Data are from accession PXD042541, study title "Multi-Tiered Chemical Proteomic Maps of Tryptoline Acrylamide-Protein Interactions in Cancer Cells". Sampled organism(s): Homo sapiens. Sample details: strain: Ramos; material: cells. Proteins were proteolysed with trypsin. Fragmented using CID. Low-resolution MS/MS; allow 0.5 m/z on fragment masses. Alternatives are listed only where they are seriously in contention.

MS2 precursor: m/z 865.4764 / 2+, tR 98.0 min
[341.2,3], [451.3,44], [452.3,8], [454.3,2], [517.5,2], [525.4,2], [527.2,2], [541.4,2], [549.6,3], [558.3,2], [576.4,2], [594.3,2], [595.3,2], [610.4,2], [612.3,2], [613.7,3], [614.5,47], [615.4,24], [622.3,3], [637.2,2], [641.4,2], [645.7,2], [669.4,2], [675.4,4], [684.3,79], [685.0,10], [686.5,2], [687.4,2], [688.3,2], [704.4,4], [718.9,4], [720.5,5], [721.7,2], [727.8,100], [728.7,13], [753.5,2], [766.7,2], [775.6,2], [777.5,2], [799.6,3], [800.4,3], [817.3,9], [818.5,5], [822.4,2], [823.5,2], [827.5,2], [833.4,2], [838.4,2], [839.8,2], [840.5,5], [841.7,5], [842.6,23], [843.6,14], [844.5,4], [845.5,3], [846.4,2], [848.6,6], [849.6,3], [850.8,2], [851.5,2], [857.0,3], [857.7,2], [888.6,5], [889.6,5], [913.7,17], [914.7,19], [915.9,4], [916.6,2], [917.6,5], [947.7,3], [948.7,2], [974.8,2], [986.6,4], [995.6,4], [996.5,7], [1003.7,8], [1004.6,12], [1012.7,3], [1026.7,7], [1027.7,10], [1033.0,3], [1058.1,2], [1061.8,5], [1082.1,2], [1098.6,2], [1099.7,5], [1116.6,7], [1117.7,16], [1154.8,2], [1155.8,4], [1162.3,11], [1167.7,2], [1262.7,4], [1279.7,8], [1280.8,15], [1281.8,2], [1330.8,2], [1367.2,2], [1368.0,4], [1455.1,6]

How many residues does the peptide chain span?
Residues: 12.

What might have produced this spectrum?
YISPDQLADLYK(tmtpro)
Confidence in the match: 99%
Also possible: none

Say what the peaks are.
451.3 (y1); 452.3 (y1 13C); 576.4 (b5); 614.5 (y2); 615.4 (y2 13C); 684.3 (y9++); 704.4 (b6); 727.8 (y3 or y10++); 799.6 (b7-H2O); 800.4 (b7-NH3); 817.3 (b7); 818.5 (b7 13C); 842.6 (y4); 843.6 (y4 13C); 888.6 (b8); 913.7 (y5); 986.6 (b9-NH3); 1003.7 (b9); 1026.7 (y6); 1098.6 (b10-H2O); 1099.7 (b10-NH3); 1116.6 (b10); 1262.7 (b11-NH3); 1279.7 (b11)

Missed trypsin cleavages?
Zero.

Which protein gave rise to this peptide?
Alpha-enolase (ENO1, P06733), residues 270 to 281.